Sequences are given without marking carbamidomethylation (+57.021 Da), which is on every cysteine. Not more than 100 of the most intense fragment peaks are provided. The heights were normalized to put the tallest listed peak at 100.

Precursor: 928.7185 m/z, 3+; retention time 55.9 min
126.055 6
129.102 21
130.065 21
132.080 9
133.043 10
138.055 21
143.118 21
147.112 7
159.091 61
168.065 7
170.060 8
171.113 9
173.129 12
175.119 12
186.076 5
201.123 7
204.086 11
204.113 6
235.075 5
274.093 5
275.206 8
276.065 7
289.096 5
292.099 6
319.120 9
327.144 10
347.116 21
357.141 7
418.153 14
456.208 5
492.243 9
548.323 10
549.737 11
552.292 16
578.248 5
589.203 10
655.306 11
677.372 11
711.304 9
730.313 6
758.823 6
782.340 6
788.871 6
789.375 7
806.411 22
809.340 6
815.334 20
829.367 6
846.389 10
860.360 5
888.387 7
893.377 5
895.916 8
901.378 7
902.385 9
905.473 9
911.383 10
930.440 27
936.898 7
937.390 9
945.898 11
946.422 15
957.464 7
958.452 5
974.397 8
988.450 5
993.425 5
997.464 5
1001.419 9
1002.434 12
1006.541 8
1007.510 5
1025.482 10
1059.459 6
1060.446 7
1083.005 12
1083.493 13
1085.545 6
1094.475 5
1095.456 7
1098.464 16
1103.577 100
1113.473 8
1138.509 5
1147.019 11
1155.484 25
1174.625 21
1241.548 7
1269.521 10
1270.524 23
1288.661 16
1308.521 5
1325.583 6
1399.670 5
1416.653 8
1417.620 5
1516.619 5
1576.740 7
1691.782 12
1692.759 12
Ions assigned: 175.12 = y1 +R; 492.24 = y4 +TTD; 655.31 = y5 +Y; 815.33 = y6 +C; 1001.42 = y7 +W; 1098.46 = y8 +P; 549.74 = y8^2; 1155.48 = y9 +G; 578.25 = y9^2; 1270.52 = y10 +N[+0.9840]; 171.11 = b2 +GL; 860.36 = b8; 974.40 = b9 +N; 143.12 = a2; 133.04 = imm(C(cam)); 159.09 = imm(W)
Call: GLDGNSCRNPDNDVN[+0.9840]GPWCYTTDR 0.80 / GLDGNSCRNPDN[+0.9840]DVNGPWCYTTDR 0.05 / anything else 0.15
The fragments leave the site open.

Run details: The sample derives from Dicentrarchus labrax. Sample conditions: material: blood serum. The protein sample was treated with trypsin for digestion. The mass spectrometer used for acquisition was Orbitrap Exploris 480.